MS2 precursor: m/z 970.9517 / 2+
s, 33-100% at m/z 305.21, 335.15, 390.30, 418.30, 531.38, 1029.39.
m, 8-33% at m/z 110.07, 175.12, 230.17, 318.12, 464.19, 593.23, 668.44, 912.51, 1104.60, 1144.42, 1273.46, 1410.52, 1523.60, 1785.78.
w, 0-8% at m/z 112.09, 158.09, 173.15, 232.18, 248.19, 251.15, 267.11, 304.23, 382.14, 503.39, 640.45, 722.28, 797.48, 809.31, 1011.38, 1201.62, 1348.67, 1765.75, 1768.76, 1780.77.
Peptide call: (tmtpro)-IIHEDGYSEEEC(cam)R
Estimated confidence: 99%
Mods: a TMTpro tag on the N-terminus and carbamidomethylation on C12 | Molecular formula: C75[13C]7H126N20[15N]2O30S | Calculated monoisotopic mass: 1939.8906 Da | Intensity explained: 89% | Species: Homo sapiens
Fragment annotation:
immonium H 110.07
immonium R-NH3 112.09
y1-NH3 158.09
y1 175.12
internal IH 251.15
internal HE 267.11
intact tag 305.21
y2-NH3 318.12
y2 335.15
internal HED 382.14
a1 390.30
b1 418.30
y3 464.19
a2 503.39
b2 531.38
y4 593.23
a3 640.45
b3 668.44
y5 722.28
b4 797.48
y6 809.31
b5 912.51
y8-H2O 1011.38
y8 1029.39
y9 1144.42
b8-H2O 1201.62
y10 1273.46
b9 1348.67
y11 1410.52
y12 1523.60

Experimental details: Taxonomy: Homo sapiens. Experimental condition: strain: HepaRG. The digesting enzyme was trypsin.